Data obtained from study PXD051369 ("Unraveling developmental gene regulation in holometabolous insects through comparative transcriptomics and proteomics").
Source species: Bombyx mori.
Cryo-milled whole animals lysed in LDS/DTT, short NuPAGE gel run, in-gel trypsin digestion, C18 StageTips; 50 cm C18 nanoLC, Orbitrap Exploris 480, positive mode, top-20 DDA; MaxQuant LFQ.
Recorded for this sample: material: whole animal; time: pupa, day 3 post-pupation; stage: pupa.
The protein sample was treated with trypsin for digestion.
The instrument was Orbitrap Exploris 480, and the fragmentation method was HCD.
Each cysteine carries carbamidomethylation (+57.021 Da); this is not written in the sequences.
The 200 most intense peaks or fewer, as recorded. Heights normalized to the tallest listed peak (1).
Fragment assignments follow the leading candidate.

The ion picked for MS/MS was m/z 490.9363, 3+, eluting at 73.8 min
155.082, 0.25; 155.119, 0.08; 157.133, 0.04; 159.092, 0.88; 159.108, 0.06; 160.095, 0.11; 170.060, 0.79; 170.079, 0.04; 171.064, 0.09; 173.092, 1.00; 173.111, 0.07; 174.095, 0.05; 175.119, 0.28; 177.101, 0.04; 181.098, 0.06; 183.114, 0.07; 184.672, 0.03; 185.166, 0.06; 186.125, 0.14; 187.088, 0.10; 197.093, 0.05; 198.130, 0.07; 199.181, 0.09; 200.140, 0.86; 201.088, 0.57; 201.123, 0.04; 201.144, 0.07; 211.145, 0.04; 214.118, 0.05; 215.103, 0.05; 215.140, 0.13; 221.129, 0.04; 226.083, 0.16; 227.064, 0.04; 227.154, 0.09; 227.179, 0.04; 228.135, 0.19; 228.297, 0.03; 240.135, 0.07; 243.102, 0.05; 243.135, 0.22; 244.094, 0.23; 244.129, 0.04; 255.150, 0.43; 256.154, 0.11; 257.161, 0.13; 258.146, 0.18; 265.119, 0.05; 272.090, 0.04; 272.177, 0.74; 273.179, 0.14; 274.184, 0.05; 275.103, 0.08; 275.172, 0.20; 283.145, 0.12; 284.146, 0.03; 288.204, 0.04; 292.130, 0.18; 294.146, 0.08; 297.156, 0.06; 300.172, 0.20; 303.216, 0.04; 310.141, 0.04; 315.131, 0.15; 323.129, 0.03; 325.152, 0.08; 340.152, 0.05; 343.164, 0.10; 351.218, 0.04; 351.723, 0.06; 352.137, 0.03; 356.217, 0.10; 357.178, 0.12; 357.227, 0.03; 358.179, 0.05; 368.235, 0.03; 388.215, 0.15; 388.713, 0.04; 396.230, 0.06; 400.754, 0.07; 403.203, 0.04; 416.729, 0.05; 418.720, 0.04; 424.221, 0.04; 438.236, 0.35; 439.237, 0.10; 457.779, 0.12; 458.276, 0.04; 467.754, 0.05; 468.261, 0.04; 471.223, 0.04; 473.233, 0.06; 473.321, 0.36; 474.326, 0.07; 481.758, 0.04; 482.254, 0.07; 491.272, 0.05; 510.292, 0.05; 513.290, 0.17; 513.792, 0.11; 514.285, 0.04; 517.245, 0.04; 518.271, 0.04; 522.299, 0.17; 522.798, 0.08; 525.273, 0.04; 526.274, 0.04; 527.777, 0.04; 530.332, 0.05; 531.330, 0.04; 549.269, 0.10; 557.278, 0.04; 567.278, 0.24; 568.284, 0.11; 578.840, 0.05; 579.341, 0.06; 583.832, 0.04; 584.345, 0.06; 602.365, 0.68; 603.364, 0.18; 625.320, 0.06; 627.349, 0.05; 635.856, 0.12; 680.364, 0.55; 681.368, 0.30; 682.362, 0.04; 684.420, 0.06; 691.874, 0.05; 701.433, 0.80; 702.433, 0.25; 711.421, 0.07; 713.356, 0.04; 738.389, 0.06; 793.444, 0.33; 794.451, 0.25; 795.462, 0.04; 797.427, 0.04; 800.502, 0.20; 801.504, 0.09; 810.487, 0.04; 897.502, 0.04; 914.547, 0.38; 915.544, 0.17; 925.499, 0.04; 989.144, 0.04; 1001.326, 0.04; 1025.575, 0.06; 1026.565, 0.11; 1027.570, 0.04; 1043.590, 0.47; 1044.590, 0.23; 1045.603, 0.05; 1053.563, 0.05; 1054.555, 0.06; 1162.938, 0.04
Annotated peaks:
- 175.12: y1 +R
- 303.22: y2 +K
- 473.32: y4 +GL
- 602.37: y5 +E
- 701.43: y6 +V
- 351.22: y6++
- 800.50: y7 +V
- 400.75: y7++
- 914.55: y8 +N
- 457.78: y8++
- 1043.59: y9 +E
- 522.30: y9++
- 578.84: y10++ +I
- 635.86: y11++ +N
- 201.09: b2 +AE
- 315.13: b3 +N
- 200.14: y3-NH3++
- 1025.58: y9-H2O
- 1026.57: y9-NH3
- 513.29: y9-H2O++
- 627.35: y11-NH3++
- 691.87: y12-NH3++
- 173.09: a2
- 186.13: internal NV-CO
- 214.12: internal NV
- 215.14: internal IE-CO
- 226.08: internal EN-H2O
- 228.14: internal NI
- 243.14: internal IE
- 244.09: internal EN
- 325.15: internal ENV-H2O
- 343.16: internal ENV
- 357.18: internal ENI
- 471.22: internal NIEN
- 174.10: a2 isotope
- 358.18: internal ENI isotope
- 458.28: y8++ isotope
- 474.33: y4 isotope
- 513.79: y9-H2O++ isotope
- 522.80: y9++ isotope
- 579.34: y10++ isotope
- 603.36: y5 isotope
- 702.43: y6 isotope
- 801.50: y7 isotope
- 915.54: y8 isotope
- 1027.57: y9-NH3 isotope
- 1044.59: y9 isotope
Ranked matches:
  AENIENVVEGLKR: confident
Theoretical neutral mass: 1469.7838 Da
Precursor mass error: +2.2 ppm
Share of listed intensity explained: 46%
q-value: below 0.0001
Measured neutral mass: 1469.787 Da